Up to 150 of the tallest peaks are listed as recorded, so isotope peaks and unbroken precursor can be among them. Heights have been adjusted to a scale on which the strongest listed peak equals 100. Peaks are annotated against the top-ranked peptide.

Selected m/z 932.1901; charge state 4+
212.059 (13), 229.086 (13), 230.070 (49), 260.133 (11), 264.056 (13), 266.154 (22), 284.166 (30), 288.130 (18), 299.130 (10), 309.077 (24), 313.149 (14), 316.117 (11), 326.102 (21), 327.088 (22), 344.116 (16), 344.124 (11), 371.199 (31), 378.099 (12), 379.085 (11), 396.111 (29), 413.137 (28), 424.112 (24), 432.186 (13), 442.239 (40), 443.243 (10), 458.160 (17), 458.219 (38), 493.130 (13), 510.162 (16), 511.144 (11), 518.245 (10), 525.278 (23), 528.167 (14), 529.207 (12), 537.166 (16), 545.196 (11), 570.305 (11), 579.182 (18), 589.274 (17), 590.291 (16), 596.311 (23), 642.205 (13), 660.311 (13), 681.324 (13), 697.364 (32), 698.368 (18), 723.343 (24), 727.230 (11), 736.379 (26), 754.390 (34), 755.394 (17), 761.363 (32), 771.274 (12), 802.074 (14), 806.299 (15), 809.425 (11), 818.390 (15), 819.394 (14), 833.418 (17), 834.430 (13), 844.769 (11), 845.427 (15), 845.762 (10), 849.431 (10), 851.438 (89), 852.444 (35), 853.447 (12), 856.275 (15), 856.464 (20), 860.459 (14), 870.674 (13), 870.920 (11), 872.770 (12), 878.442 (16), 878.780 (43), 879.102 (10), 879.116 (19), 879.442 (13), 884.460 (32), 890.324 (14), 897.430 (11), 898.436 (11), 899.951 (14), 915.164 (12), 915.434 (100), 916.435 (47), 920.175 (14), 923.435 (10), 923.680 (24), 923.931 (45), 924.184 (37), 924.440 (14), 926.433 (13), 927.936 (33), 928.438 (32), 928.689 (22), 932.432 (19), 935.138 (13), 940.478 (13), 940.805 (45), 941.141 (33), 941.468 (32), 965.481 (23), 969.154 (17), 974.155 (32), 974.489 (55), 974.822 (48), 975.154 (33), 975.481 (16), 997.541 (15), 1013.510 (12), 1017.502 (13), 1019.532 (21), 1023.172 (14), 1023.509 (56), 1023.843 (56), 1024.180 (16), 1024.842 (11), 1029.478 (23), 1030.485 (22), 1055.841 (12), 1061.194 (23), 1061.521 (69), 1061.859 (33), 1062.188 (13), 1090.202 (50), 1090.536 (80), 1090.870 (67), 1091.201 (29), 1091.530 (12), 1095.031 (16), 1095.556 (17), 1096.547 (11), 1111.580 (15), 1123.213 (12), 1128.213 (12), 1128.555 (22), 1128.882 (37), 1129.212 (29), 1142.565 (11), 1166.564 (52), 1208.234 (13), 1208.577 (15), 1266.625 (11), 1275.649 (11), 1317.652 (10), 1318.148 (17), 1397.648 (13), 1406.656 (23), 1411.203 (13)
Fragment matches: y(3) 371.199 | y(4) 442.239 | y(5) 589.274 | y(6) 660.311 | y(7) 761.363 | y(8) 818.390 | y(9) 915.434 | y(9)++ 458.219 | y(10) 1029.478 | y(11) 1142.565 | y(17)++ 899.951 | y(19)++ 1013.510 | y(20)++ 1095.031 | y(22)+++ 802.074 | y(24)++ 1266.625 | y(24)+++ 844.769 | y(25)+++ 878.442 | y(26)+++ 940.478 | y(27)+++ 974.155 | y(28)+++ 1023.172 | y(29)+++ 1061.194 | y(30)+++ 1090.202 | y(31)+++ 1128.213 | b(3) 344.116 | b(4) 458.160 | b(5) 545.196 | b(7) 806.299 | y(5)-CH4SO 525.278 | y(6)-CH4SO 596.311 | y(7)-CH4SO 697.364 | y(8)-CH4SO 754.390 | y(9)-CH4SO 851.438 | y(9)-H2O 897.430 | y(10)-CH4SO 965.481 | b(3)-NH3 327.088 | b(5)-NH3 528.167 | b(6)-NH3 642.205 | b(8)-NH3 890.324 | b(25)-NH3++ 1397.648 | prec-NH3++++ 927.936 | y(4) isotope 443.243 | y(7)-CH4SO isotope 698.368 | y(8)-CH4SO isotope 755.394 | y(8) isotope 819.394 | y(9)-CH4SO isotope 852.444 | y(9)-CH4SO 2nd isotope 853.447 | y(25)+++ isotope 878.780 | y(25)+++ 2nd isotope 879.116 | y(9)-H2O isotope 898.436 | y(9) isotope 916.435 | y(27)+++ isotope 974.489 | y(27)+++ 2nd isotope 974.822 | y(27)+++ 3rd isotope 975.154 | y(10) isotope 1030.485 | y(29)+++ isotope 1061.521 | y(29)+++ 2nd isotope 1061.859 | y(29)+++ 3rd isotope 1062.188 | y(30)+++ isotope 1090.536 | y(30)+++ 2nd isotope 1090.870 | y(30)+++ 3rd isotope 1091.201 | y(31)+++ isotope 1128.555 | y(31)+++ 2nd isotope 1128.882 | y(31)+++ 3rd isotope 1129.212
Leading candidate: DNNNSNFTWTGASKYNLNGRESIINPGTAM[Oxidation]ASHK, very strong, 98%
Modifications: oxidation on M30
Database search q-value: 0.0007
Precursor neutral mass: 3724.731 Da
Residues whose order the peaks leave open: D1-N3, G11-A12, S13-K14, N16-L17, N18-I23, S32-K34

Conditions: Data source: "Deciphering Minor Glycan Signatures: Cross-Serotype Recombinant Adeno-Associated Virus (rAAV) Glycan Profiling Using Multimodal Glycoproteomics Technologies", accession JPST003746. Conditions of this sample: organism: adeno-associated virus (recombinant vector); material: purified recombinant AAV vector preparation. The digesting enzyme was Asp-N. MS used: timsTOF fleX MALDI-2.